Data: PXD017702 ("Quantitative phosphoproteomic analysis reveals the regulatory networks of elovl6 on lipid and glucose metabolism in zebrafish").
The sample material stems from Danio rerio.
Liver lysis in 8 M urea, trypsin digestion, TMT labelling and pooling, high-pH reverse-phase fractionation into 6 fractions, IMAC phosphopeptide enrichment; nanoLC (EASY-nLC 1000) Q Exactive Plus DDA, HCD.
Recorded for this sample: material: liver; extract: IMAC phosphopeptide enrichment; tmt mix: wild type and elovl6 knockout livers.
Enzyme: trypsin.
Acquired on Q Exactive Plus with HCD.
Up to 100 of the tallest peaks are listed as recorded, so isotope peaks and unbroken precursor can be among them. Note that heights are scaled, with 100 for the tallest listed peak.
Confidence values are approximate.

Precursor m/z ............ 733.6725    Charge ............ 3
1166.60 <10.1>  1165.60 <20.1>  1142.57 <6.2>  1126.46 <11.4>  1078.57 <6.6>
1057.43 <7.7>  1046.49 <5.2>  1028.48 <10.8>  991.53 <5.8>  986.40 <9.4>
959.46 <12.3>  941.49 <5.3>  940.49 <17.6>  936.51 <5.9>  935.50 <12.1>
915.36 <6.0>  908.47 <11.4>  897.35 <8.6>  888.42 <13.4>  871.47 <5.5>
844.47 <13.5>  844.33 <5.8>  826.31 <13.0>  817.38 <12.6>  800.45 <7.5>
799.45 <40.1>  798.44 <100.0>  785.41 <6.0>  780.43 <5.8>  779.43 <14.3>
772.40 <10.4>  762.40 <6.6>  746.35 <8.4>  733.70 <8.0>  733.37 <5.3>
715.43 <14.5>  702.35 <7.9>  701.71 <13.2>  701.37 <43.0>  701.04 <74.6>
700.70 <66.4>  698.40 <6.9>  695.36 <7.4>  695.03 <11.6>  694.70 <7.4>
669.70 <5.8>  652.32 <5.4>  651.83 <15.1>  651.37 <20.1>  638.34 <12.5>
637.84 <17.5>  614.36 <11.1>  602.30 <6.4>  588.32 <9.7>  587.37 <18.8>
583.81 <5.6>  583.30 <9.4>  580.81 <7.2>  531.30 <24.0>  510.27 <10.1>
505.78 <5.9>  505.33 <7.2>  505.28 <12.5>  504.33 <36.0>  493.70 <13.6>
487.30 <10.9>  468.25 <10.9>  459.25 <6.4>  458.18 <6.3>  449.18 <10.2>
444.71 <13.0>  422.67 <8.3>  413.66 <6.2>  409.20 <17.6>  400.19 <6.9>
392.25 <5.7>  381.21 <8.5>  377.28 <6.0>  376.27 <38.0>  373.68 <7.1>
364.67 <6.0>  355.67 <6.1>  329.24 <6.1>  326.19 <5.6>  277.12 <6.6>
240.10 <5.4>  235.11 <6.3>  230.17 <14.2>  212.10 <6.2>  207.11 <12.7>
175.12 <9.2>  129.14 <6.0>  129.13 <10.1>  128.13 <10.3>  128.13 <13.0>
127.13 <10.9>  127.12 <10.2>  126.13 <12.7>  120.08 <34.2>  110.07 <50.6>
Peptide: (tmt)-DTS(ph)SGSAAASFEQM(ox)QK(tmt), probability 55%; (tmt)-DTSS(ph)GSAAASFEQM(ox)QK(tmt), probability 40%
Neutral mass: 2197.996 Da
Interpreted peaks (best match): 376.27 -> y1, 504.33 -> y2, 651.37 -> y3, 326.19 -> y3 2+, 779.43 -> y4, 908.47 -> y5, 1142.57 -> y7, 844.33 -> b6, 915.36 -> b7, 986.40 -> b8, 1057.43 -> b9, 487.30 -> y2-NH3, 587.37 -> y3-CH4SO, 715.43 -> y4-CH4SO, 762.40 -> y4-NH3, 844.47 -> y5-CH4SO, 991.53 -> y6-CH4SO, 1078.57 -> y7-CH4SO, 602.30 -> b4-H3PO4, 746.35 -> b6-H3PO4, 826.31 -> b6-H2O, 817.38 -> b7-H3PO4, 897.35 -> b7-H2O, 888.42 -> b8-H3PO4, 959.46 -> b9-H3PO4, 1046.49 -> b10-H3PO4, 1126.46 -> b10-H2O, 120.08 -> imm. F, 230.17 -> whole tag, 126.13 -> reporter ion, 127.12 -> reporter ion, 127.13 -> reporter ion, 128.13 -> reporter ion, 128.13 -> reporter ion, 129.13 -> reporter ion, 129.14 -> reporter ion, 377.28 -> y1 iso1, 505.33 -> y2 iso1, 780.43 -> y4 iso1